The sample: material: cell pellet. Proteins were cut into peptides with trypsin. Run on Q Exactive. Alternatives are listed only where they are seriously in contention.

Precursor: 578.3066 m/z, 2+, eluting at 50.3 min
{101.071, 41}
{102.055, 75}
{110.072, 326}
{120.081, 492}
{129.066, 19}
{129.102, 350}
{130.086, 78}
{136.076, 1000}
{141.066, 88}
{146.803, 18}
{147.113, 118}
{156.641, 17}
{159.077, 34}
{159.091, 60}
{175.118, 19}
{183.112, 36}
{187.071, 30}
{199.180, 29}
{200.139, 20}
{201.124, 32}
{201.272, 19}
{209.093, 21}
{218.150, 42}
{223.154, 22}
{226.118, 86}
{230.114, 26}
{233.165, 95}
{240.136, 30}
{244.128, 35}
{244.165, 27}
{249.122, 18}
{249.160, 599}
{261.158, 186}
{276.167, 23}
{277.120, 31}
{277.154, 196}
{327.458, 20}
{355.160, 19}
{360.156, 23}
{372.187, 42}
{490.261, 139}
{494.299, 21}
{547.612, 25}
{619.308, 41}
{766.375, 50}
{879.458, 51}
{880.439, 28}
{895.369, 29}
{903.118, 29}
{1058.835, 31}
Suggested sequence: YLLFETQNK, confident, 99%
Modified residues: none | Chemical formula: C54H82N12O16 | Monoisotopic mass: 1154.5972 Da | Precursor neutral mass: 1154.599 Da | Residues whose order the peaks leave open: Y1-L2, T6-Q7
Peak annotations: 147.11 y1+, 261.16 y2+, 490.26 y4+, 619.31 y5+, 766.38 y6+, 879.46 y7+, 277.15 b2+, 129.10 y1-H2O+, 130.09 y1-NH3+, 244.13 y2-NH3+, 372.19 y3-NH3+, 249.16 a2+, 230.11 int(TQ), 249.12 int(FE-CO), 277.12 int(FE), 101.07 Q immonium, 102.06 E immonium, 120.08 F immonium, 136.08 Y immonium